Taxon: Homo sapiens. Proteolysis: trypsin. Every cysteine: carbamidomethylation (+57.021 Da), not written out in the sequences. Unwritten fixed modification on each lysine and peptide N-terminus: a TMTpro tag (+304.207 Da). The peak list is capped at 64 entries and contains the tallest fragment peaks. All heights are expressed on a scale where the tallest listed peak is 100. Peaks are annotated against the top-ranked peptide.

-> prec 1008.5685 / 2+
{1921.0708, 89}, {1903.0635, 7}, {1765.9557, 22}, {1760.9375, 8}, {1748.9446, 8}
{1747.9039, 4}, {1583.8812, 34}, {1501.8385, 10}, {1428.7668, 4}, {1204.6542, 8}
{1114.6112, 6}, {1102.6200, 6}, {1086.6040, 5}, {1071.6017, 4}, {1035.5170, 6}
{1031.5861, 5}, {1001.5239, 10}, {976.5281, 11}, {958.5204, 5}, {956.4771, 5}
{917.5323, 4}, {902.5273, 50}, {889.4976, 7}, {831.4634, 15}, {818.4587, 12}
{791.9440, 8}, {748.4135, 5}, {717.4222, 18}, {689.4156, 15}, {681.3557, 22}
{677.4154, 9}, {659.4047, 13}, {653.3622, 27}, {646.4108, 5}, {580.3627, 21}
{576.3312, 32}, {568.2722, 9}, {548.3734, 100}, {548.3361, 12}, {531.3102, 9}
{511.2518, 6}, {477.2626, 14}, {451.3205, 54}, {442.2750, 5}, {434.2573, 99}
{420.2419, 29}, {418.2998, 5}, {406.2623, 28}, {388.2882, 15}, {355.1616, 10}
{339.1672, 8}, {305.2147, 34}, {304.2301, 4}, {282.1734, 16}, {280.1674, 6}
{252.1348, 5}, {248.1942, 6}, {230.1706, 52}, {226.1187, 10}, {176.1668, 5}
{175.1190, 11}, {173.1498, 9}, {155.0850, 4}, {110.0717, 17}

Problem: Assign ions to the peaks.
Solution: 451.3205 y1 +K | 548.3734 y2 +P | 677.4154 y3 +E | 902.5273 y5 +PQ | 791.9440 y13 2+ | 434.2573 b1 +E | 531.3102 b2 +P | 1001.5239 b8 | 1114.6112 b9 +L | 659.4047 y3-H2O | 406.2623 a1 | 252.1348 internal PPG | 339.1672 internal PPGS | 355.1616 internal PQE | 511.2518 internal PPGSTA | 305.2147 cleaved tag

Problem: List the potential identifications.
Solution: EPPGSTAGLPQEPK 99%

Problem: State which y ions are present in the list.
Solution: y1, y2, y3, y5 and y13.

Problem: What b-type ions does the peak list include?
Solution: b1, b2, b8 and b9.